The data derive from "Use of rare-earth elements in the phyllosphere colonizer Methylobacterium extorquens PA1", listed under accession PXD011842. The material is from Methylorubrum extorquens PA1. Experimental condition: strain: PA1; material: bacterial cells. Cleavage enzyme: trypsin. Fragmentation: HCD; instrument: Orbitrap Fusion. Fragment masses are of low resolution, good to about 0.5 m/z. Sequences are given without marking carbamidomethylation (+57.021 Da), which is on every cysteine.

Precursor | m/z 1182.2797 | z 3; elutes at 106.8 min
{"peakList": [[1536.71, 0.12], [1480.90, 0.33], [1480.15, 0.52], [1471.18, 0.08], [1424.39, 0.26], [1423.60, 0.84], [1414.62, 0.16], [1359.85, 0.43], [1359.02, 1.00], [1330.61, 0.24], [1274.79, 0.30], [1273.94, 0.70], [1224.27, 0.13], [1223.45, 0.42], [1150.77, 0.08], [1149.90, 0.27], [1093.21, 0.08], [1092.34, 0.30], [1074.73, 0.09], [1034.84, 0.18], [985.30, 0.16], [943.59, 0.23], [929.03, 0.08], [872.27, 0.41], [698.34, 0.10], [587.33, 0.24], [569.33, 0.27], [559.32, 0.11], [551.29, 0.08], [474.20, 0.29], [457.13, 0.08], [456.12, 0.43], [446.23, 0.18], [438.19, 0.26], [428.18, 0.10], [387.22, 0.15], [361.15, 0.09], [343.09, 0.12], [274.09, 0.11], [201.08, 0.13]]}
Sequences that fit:
1. ISADSIIEGLTFDDVLLRPAASSVMPGEVDIASR (near certain)
Precursor mass error: +1.2 ppm
Explained intensity: 67%
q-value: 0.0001
Protein match: Inosine-5'-monophosphate dehydrogenase (guaB, A0A1S1P243)
Organism: Methylorubrum extorquens
Precursor neutral mass: 3543.817 Da
Residues whose order the peaks leave open: I1-S2, A3-D4, G9-L10, R18-V24, P26-R34
Ions assigned: 943.59 [y(9)], 1074.73 [y(10)], 872.27 [y(17) 2+], 985.30 [y(19) 2+], 1034.84 [y(20) 2+], 1092.34 [y(21) 2+], 1149.90 [y(22) 2+], 1223.45 [y(23) 2+], 1273.94 [y(24) 2+], 1359.02 [y(26) 2+], 1423.60 [y(27) 2+], 1480.15 [y(28) 2+], 1536.71 [y(29) 2+], 201.08 [b(2)], 387.22 [b(4)], 474.20 [b(5)], 587.33 [b(6)], 569.33 [b(6)-H2O], 559.32 [a(6)], 446.23 [y(4) or a(5)], 1330.61 [y(13)-NH3 or y(25) 2+]